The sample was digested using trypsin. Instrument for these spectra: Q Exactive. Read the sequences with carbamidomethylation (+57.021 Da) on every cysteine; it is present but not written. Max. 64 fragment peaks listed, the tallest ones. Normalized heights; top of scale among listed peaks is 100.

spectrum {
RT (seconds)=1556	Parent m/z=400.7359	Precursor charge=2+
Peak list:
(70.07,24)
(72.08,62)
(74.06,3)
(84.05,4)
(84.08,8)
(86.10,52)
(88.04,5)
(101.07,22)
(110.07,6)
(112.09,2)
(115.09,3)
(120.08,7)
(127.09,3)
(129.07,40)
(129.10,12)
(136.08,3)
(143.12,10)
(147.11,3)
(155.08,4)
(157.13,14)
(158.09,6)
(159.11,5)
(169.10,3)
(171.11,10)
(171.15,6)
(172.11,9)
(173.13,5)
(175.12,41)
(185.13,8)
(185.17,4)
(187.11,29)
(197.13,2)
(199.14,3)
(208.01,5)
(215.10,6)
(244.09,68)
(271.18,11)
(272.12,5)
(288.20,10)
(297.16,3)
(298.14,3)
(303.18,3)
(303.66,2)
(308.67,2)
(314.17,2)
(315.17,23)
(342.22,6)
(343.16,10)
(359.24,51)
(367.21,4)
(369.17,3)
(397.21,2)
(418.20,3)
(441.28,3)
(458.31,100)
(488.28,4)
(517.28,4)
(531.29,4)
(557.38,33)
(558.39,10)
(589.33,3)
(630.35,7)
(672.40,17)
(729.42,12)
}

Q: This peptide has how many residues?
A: Residue count: 8.

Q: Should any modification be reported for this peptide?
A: Nope.

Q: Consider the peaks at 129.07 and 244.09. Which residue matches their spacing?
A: The gap comes to 115.02. The residue that fits is aspartate (D), residue mass 115.03.

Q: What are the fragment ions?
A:
175.12 → y_1+ +R
288.20 → y_2+ +I
359.24 → y_3+ +A
458.31 → y_4+ +V
557.38 → y_5+ +V
672.40 → y_6+ +D
729.42 → y_7+ +G
129.07 → b_2+ +AG
244.09 → b_3+ +D
343.16 → b_4+ +V
158.09 → y_1-NH3+
271.18 → y_2-NH3+
342.22 → y_3-NH3+
441.28 → y_4-NH3+
101.07 → a_2+
315.17 → a_4+
143.12 → VA-CO internal
157.13 → AI-CO internal
171.11 → VA internal
171.15 → VV-CO internal
185.13 → AI internal
187.11 → DV-CO internal
199.14 → VV internal
215.10 → DV internal
272.12 → GDV internal
314.17 → DVV internal
72.08 → V immonium
86.10 → L/I immonium
88.04 → D immonium
112.09 → R-NH3 immonium

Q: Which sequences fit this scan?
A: AGDVVAIR - 99%

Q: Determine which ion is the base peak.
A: The identity of the m/z 458.31 peak is y_4+: the last 4 residues (VAIR), charge 1+.

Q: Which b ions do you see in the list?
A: b2, b3 and b4.